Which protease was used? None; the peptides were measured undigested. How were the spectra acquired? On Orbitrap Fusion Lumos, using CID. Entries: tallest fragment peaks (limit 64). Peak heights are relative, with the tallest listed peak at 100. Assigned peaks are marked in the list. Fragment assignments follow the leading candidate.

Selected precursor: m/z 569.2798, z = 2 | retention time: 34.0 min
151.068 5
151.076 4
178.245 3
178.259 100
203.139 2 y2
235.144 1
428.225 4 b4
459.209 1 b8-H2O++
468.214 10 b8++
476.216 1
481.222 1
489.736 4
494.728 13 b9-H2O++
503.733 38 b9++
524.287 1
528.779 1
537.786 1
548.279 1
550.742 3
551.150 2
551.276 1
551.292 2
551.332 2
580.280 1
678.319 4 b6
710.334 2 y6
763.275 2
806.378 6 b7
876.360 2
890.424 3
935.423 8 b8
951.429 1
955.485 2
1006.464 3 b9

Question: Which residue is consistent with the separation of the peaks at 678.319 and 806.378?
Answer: The gap comes to 128.059. The residue that fits is glutamine (Q), residue mass 128.059.

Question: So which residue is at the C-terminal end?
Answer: Leucine or isoleucine, symbol L/I.

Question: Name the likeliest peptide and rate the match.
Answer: REAASYQEAL
Assignment confidence: firm

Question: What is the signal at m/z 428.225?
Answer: That peak, m/z 428.225, is b4: the first 4 residues (REAA), charge 1+.

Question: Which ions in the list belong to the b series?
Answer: b4, b6, b7, b8 and b9.

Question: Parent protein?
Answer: Glial fibrillary acidic protein (GFAP, P14136), residues 319 to 328.

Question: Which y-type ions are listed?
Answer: y2 and y6.